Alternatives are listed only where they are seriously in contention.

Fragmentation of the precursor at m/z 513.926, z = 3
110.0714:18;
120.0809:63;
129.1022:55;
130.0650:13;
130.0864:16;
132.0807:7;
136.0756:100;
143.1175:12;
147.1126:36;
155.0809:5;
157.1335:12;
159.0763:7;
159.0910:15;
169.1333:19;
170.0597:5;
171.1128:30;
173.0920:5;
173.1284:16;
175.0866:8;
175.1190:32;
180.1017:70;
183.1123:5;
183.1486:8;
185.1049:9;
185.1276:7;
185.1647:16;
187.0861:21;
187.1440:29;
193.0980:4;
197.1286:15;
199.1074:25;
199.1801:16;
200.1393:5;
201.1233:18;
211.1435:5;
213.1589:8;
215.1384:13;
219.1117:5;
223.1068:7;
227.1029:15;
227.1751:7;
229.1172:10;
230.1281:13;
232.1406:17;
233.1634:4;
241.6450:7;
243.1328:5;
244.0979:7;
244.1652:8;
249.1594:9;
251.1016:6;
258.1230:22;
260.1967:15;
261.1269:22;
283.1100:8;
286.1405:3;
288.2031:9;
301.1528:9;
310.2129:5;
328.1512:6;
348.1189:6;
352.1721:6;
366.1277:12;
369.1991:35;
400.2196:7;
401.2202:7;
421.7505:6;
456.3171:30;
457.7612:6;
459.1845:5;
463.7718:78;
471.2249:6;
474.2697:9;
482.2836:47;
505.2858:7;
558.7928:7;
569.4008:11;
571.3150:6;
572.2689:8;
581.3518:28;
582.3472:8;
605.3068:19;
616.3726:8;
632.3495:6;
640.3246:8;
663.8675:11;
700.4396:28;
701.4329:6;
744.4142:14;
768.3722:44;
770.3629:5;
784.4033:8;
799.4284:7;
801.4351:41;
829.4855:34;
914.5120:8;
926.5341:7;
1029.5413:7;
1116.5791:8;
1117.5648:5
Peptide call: LM(+15.99)YSDLGYVIHGR
Reliability: 99%
Also possible: none close
PTMs: oxidation on M2; Calculated mass: 1538.7551 Da; Explained intensity: 30%; Source protein: Ectonucleotide pyrophosphatase/phosphodiesterase family member 7 (ENPP7, Q6UWV6); Species: Homo sapiens; Measured neutral mass: 1538.756 Da; Specificity: one end was not made by the enzyme
Fragment ions: 110.07 imm H | 136.08 imm Y | 175.12 y1 | 185.10 y3++ | 197.13 b2-CH4SO | 232.14 y2 | 241.65 y4++ | 261.13 b2 | 286.14 internal DLG | 348.12 internal YSD-H2O | 352.17 y3-NH3 | 366.13 internal YSD | 369.20 y3 | 401.22 y7++ | 457.76 y8++ | 482.28 y4 | 558.79 y10++ | 581.35 y5 | 640.32 y11++ | 744.41 y6 | 784.40 y7-NH3 | 801.44 y7 | 914.51 y8 | 1029.54 y9 | 1116.58 y10

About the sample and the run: Protease used: trypsin.